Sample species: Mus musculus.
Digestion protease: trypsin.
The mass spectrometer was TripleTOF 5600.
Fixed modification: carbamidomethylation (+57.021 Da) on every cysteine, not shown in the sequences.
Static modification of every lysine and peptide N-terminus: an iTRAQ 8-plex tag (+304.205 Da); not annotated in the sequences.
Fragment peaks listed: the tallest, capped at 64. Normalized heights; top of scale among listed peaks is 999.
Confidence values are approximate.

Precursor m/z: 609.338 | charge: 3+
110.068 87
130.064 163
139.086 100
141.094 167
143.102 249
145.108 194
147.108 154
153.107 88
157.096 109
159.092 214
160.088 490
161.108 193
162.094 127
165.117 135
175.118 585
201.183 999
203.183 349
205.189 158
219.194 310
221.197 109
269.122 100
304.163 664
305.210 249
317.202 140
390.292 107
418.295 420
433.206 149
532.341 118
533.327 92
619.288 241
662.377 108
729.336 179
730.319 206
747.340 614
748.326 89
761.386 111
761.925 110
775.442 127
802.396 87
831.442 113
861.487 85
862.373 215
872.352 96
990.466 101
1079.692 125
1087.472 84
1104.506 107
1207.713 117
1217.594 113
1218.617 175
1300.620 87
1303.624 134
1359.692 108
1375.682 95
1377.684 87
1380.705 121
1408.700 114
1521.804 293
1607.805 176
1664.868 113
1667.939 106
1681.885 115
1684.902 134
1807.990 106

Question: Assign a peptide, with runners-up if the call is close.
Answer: LNKDQWEER
Confidence in the match: 99%

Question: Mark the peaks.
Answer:
175.118  y1
304.163  y2
433.206  y3
619.288  y4
747.340  y5
862.373  y6
1408.700  y8
418.295  b1
532.341  b2
1207.713  b5
761.925  b7^2
729.336  y5-18
730.319  y5-17
662.377  int. NKD
159.092  immonium W
305.210  cleaved tag

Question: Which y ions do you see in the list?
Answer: y1, y2, y3, y4, y5, y6 and y8.

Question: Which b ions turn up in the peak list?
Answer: b1, b2, b5 and b7.

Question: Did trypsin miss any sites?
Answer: 1; cleavage was missed after K3.